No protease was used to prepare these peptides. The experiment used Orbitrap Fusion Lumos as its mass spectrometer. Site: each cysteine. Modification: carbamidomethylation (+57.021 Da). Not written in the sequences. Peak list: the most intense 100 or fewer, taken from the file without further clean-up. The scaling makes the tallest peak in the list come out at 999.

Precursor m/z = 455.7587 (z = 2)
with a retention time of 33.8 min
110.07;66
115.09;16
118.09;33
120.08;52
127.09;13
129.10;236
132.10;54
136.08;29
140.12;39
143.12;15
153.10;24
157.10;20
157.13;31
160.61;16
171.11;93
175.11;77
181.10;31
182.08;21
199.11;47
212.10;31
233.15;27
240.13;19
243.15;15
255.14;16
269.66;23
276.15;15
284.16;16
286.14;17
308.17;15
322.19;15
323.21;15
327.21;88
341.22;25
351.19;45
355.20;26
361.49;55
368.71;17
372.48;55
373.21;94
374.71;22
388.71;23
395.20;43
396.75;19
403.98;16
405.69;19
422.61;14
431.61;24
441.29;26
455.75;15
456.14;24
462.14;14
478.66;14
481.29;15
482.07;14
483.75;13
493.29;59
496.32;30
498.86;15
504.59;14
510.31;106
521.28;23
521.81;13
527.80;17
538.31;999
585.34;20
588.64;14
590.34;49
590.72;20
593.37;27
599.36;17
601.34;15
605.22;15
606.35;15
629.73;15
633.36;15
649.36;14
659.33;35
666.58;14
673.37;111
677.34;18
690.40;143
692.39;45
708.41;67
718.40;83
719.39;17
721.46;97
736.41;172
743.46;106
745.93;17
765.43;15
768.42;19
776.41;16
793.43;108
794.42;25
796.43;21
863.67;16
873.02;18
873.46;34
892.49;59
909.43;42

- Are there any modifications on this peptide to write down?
  No, there is none to report.

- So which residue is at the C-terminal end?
  Valine (V)

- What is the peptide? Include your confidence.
  RVAPNPTGV, 0.98

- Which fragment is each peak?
  118.09 -> y1+ | 175.11 -> y2+ | 276.15 -> y3+ | 373.21 -> y4+ | 327.21 -> b3+ | 538.31 -> b5+ | 269.66 -> b5++ | 736.41 -> b7+ | 368.71 -> b7++ | 793.43 -> b8+ | 157.10 -> y2-H2O+ | 355.20 -> y4-H2O+ | 521.28 -> b5-NH3+ | 718.40 -> b7-H2O+ | 388.71 -> b8-NH3++ | 510.31 -> a5+ | 708.41 -> a7+ | 765.43 -> a8+ | 719.39 -> b7-H2O+ isotope

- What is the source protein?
  Epidermal growth factor-like protein 7 (EGFL7, Q9UHF1, Homo sapiens), residues 184 to 192.

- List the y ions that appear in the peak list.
  y1, y2, y3 and y4.